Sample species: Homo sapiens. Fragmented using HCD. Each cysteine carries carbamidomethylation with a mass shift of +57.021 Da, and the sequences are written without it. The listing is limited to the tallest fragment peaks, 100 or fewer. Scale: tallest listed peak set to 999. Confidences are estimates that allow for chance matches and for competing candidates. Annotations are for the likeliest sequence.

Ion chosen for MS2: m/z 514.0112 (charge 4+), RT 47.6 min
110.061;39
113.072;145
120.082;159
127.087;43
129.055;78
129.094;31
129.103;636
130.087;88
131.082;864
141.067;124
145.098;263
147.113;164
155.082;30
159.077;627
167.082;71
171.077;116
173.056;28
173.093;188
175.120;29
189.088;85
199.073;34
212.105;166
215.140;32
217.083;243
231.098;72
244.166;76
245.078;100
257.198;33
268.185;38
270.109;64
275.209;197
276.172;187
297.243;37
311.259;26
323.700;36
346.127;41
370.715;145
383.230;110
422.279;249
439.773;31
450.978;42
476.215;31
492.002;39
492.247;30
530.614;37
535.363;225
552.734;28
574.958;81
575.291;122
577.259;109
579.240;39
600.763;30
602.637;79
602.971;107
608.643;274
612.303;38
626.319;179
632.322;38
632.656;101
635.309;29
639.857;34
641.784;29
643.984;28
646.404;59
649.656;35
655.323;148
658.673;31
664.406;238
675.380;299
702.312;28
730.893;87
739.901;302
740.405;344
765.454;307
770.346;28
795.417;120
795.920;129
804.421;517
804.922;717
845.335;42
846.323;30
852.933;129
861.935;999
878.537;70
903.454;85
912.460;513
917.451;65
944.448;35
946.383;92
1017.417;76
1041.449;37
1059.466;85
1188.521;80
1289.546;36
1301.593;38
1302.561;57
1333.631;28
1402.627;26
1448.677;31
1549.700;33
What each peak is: 147.113 -> y1 +K, 275.209 -> y2 +K, 422.279 -> y3 +F, 535.363 -> y4 +I, 268.185 -> y4 2+, 664.406 -> y5 +E, 765.454 -> y6 +T, 383.230 -> y6 2+, 878.537 -> y7 +L, 439.773 -> y7 2+, 639.857 -> y10 2+ +RDE, 675.380 -> y11 2+ +A, 739.901 -> y12 2+ +E, 804.421 -> y13 2+ +E, 861.935 -> y14 2+ +D, 574.958 -> y14 3+, 912.460 -> y15 2+ +T, 608.643 -> y15 3+, 632.322 -> y16 3+ +A, 159.077 -> b2 +AS, 129.103 -> y1-H2O, 130.087 -> y1-NH3, 257.198 -> y2-H2O, 323.700 -> y5-H2O 2+, 730.893 -> y12-H2O 2+, 795.417 -> y13-H2O 2+, 852.933 -> y14-H2O 2+, 903.454 -> y15-H2O 2+, 141.067 -> b2-H2O, 212.105 -> b3-H2O, 579.240 -> b11-H2O 2+, 131.082 -> a2, 145.098 -> internal-AT-CO, 155.082 -> internal-AT-H2O, 173.093 -> internal-AT, 189.088 -> internal-TD-CO, 199.073 -> internal-TD-H2O, 215.140 -> internal-LT, 217.083 -> internal-TD, 231.098 -> internal-TE, 245.078 -> internal-DE, 276.172 -> internal-FK, 346.127 -> internal-TDE, 120.082 -> immonium F, 575.291 -> y14 3+ 13C, 740.405 -> y12 2+ 13C, 795.920 -> y13-H2O 2+ 13C, 804.922 -> y13 2+ 13C
Putative peptide: ASATDEEARDELTEIFKK - almost certain
Formula: C87H141N23O34
Calculated monoisotopic mass: 2052.0011 Da
Mass error: +7.1 ppm
Protein: Ubiquitin-associated domain-containing protein 1 (UBAC1, Q9BSL1)
Taxon: Homo sapiens
Neutral mass: 2052.016 Da
Order taken from the database: A1-S2, R9-E11